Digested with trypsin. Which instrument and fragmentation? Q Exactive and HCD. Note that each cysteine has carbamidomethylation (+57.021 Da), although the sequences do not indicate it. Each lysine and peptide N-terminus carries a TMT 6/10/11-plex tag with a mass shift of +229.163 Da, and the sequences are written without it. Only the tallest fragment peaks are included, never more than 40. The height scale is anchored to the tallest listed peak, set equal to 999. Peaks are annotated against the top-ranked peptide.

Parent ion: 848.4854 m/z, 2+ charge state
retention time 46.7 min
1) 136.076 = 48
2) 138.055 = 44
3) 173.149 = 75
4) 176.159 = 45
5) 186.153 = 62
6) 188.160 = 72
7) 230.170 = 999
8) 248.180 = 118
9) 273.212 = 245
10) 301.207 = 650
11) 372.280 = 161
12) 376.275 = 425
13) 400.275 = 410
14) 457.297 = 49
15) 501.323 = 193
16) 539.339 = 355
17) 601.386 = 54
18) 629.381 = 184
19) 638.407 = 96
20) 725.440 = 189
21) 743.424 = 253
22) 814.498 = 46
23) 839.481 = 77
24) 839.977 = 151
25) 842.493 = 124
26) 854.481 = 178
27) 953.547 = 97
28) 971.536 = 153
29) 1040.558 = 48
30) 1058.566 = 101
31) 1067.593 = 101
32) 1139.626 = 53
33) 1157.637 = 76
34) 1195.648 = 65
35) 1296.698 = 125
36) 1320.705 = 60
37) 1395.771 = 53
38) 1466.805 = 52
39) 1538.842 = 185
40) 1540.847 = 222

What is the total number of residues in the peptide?
11 residues in total.

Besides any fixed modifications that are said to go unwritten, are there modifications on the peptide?
None to report.

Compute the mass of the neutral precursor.
1694.956 Da. Working: subtract the proton mass 1.00728 from the m/z, then multiply by 2.

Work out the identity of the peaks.
mz,ion
376.275,y1+
539.339,y2+
638.407,y3+
725.440,y4+
854.481,y5+
953.547,y6+
1067.593,y7+
1195.648,y8+
1296.698,y9+
1395.771,y10+
301.207,b1+
400.275,b2+
501.323,b3+
629.381,b4+
743.424,b5+
842.493,b6+
971.536,b7+
1058.566,b8+
1157.637,b9+
1320.705,b10+
1040.558,b8-H2O+
1139.626,b9-H2O+
273.212,a1+
372.280,a2+
601.386,a4+
814.498,a6+
839.481,p-H2O++
839.977,p-NH3++
136.076,Imm-Y
230.170,cleaved tag

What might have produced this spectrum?
AVTQNVESVYK - 0.99

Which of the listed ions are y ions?
y1, y2, y3, y4, y5, y6, y7, y8, y9 and y10.

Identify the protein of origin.
Integrin beta (LOC100703476, A0A669EFI1), residues 336 to 346; it is shared, with other genes numbering 1.